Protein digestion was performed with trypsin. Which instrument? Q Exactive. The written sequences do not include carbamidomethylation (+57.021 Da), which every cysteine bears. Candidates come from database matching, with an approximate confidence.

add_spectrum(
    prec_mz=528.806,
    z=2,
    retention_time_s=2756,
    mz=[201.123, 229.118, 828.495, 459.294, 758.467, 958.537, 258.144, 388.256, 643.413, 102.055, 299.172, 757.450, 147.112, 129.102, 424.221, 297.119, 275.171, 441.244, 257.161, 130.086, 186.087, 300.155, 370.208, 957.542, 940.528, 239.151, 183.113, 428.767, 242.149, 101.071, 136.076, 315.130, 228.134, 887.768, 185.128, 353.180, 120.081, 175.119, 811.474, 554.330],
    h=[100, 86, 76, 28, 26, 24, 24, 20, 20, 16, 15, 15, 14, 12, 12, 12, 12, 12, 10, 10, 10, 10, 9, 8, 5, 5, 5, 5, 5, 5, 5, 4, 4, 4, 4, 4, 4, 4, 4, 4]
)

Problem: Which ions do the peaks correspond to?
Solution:
101.071: immonium Q
102.055: immonium E
129.102: y1-H2O+
130.086: y1-NH3+
147.112: y1+
185.128: int. LA
186.087: int. AN
201.123: a2+
228.134: int. NL
229.118: b2+
242.149: int. IQ
257.161: y2-H2O+
258.144: y2-NH3+
275.171: y2+
297.119: int. EAN-H2O
299.172: int. ANL
300.155: b3+
315.130: int. EAN
370.208: int. ANLA
388.256: y3+
459.294: y4+
643.413: y6+
757.450: y7+
811.474: y8-NH3+
828.495: y8+
957.542: y9+

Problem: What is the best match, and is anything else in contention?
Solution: VEANLAAIQK - secure, 99%

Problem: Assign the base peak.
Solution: You are looking at a2+ at m/z 201.123, which corresponds to the first 2 residues (VE), charge 1+, minus CO.

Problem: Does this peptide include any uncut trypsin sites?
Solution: Missed cleavages: none.

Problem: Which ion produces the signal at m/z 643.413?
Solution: Assignment for m/z 643.413: y6+, i.e. the last 6 residues (LAAIQK), charge 1+.